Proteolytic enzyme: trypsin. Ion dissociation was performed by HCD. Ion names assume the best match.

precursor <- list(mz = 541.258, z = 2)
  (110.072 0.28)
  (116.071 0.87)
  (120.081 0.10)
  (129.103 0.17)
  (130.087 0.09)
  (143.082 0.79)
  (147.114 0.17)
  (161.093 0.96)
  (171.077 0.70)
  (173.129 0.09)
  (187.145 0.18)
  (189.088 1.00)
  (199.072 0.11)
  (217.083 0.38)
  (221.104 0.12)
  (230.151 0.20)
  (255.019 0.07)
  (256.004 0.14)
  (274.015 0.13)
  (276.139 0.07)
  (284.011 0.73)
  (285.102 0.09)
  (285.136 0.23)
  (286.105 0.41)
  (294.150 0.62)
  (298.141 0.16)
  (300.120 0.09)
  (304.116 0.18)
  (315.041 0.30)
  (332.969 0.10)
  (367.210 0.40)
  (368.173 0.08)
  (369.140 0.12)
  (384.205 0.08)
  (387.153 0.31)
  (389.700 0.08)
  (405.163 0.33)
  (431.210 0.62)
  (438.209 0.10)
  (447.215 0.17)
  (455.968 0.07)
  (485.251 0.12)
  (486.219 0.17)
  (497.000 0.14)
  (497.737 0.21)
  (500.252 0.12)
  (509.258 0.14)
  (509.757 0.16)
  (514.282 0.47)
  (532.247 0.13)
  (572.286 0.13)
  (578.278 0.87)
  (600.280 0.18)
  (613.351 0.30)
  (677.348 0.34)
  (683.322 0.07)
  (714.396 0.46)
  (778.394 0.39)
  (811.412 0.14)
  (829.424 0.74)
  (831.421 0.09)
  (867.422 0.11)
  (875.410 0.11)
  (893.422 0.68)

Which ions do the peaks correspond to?
y(1) at 147.114 | y(2) at 294.150 | y(3) at 431.210 | y(4) at 578.278 | y(5) at 677.348 | y(6) at 778.394 | y(6)^2 at 389.700 | y(7) at 893.422 | y(7)^2 at 447.215 | y(8)^2 at 497.737 | b(2) at 189.088 | b(3) at 304.116 | b(4) at 405.163 | y(1)-18 at 129.103 | y(1)-17 at 130.087 | y(2)-64 at 230.151 | y(2)-18 at 276.139 | y(3)-64 at 367.210 | y(4)-64 at 514.282 | y(5)-64 at 613.351 | y(6)-64 at 714.396 | y(7)-64 at 829.424 | y(7)-18 at 875.410 | y(7)-18^2 at 438.209 | b(2)-18 at 171.077 | b(3)-18 at 286.105 | b(4)-18 at 387.153 | b(5)-18 at 486.219 | a(2) at 161.093 | precursor-64^2 at 509.258 | precursor-18^2 at 532.247 | int(TD-18) at 199.072 | int(TD) at 217.083 | int(HM[Oxidation]) at 285.102 | int(FH) at 285.136 | int(VFH) at 384.205 | int(TVFH) at 485.251 | imm H at 110.072 | imm F at 120.081 | precursor-64^2 isotope at 509.757

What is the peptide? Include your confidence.
STDTVFHM[Oxidation]K
Confidence in the match: 0.99

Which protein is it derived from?
Ubiquitin domain-containing protein 2 (UBTD2, Q8WUN7), residues 170 to 178.

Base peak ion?
The peak at m/z 189.088 belongs to b(2), i.e. the first 2 residues (ST), charge 1+.